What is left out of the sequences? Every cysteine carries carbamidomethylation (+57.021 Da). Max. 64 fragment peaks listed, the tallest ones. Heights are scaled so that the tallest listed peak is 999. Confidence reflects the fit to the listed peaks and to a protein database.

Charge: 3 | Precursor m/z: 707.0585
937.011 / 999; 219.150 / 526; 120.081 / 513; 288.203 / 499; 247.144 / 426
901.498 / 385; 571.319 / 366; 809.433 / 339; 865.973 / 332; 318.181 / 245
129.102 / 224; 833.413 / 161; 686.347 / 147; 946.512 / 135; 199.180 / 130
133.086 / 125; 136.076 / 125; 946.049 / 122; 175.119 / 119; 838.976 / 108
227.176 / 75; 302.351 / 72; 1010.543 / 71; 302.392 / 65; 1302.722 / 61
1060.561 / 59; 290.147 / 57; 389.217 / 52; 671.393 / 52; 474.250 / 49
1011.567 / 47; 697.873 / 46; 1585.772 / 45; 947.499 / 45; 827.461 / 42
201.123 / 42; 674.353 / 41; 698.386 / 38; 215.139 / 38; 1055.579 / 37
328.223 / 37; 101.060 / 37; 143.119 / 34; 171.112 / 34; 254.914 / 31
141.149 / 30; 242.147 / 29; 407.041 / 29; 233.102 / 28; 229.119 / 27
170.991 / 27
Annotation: y1 (175.119), y2 (288.203), y5 (571.319), y6 (686.347), y7 (833.413), y14 2+ (809.433), y15 2+ (865.973), y16 2+ (901.498), y17 2+ (937.011), y18 2+ (1010.543), b2 (247.144), b3 (318.181), b4 (389.217), b9 (947.499), b9 2+ (474.250), a2 (219.150), internal-LL-CO (199.180), internal-LS (201.123), internal-LL (227.176), internal-DL (229.119), internal-FAA (290.147), imm. F (120.081)
Interpretation: VFAALSDSRLLLFDAPDLR (0.99)
Formula: C97H155N25O28
Theoretical neutral mass: 2118.1473 Da
Precursor error: +3.0 ppm
Explained intensity: 76%
Bonds covered: 11 of 18
Source protein: Serine/threonine-protein kinase MRCK gamma (CDC42BPG, Q6DT37)
Position in protein: 969-987

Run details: The analysed material came from Homo sapiens. Recorded for this sample: material: cultured breast cancer cells; fraction: 01. For digestion, trypsin was used. Peptides were fragmented with HCD.